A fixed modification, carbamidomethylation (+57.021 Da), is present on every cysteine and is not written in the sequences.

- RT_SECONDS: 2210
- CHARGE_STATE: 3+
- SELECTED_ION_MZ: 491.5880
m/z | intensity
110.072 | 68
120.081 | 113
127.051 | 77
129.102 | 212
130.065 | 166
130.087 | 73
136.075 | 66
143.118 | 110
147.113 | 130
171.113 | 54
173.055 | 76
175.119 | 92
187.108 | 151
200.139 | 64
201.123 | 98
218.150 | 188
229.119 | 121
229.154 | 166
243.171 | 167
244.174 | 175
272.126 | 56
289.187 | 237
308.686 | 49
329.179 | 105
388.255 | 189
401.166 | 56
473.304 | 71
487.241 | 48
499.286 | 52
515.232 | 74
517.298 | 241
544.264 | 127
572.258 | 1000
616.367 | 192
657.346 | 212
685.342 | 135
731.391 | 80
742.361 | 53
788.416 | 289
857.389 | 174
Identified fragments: 147.113 [y1] | 218.150 [y2] | 289.187 [y3] | 388.255 [y4] | 517.298 [y5] | 616.367 [y6] | 308.686 [y6^2] | 731.391 [y7] | 788.416 [y8] | 515.232 [b4] | 572.258 [b5] | 685.342 [b6] | 742.361 [b7] | 857.389 [b8] | 129.102 [y1-18] | 130.087 [y1-17] | 200.139 [y2-18] | 201.123 [y2-17] | 499.286 [y5-18] | 487.241 [a4] | 544.264 [a5] | 657.346 [a6] | 143.118 [GI-28 internal] | 171.113 [GI internal] | 173.055 [GD internal] | 229.119 [VE internal] | 272.126 [GDV internal] | 401.166 [GDVE internal]
Peptide candidates:
1. DRGWGIGDVEVAAK [99%]
Error: +0.2 ppm
Protein: Transporter (MXAN_6976, Q1CWY2)
Location: 74-87
Species: Myxococcus xanthus
Neutral mass: 1471.742 Da

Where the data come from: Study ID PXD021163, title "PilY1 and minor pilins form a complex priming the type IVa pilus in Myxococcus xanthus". In terms of species, the sample is from Myxococcus xanthus DK 1622. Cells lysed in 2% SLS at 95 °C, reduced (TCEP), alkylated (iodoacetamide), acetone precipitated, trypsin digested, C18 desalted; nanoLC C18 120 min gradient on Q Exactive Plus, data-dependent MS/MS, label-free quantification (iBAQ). Sample conditions: strain: DK1622 derivative. Cleavage enzyme: trypsin.